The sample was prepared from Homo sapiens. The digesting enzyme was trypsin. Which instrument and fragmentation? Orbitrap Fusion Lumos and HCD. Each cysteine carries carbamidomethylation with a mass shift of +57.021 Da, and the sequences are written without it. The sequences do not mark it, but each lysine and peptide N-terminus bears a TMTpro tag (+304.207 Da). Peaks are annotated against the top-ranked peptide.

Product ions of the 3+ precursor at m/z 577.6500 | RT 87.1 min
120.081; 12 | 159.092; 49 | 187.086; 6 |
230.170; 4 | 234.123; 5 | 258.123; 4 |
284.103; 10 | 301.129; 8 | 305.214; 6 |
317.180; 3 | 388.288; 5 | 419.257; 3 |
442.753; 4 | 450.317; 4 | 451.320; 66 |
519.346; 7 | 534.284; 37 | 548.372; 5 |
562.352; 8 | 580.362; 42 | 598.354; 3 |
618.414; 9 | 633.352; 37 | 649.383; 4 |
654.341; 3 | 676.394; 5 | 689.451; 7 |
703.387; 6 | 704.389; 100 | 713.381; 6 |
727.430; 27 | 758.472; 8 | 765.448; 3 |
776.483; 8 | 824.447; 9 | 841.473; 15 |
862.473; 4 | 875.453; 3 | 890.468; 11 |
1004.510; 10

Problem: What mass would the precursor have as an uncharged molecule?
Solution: 1729.928 Da, calculated as (m/z − 1.00728) × 3.

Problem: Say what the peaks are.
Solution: 120.081 is imm. F | 159.092 is imm. W | 258.123 is int. AW | 301.129 is int. WN | 305.214 is cleaved tag | 419.257 is b1 | 451.320 is y1 | 534.284 is b2 | 562.352 is y2-H2O | 580.362 is y2 | 633.352 is b3 | 676.394 is a4 | 704.389 is b4 | 727.430 is y3 | 824.447 is y4-NH3 | 841.473 is y4 | 862.473 is a5 | 890.468 is b5 | 1004.510 is b6

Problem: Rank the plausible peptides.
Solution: NDVAWNFEK - high, 99%

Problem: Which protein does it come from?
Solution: Glutathione peroxidase 1 (GPX1, P07203), residues 158 to 166.

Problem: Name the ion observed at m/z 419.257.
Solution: It is b1 at m/z 419.257: the first residue (N), charge 1+.

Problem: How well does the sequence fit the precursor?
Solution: The calculated value is m/z 577.6501, and the resulting error is -0.2 ppm.

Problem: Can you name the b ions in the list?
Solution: b1, b2, b3, b4, b5 and b6.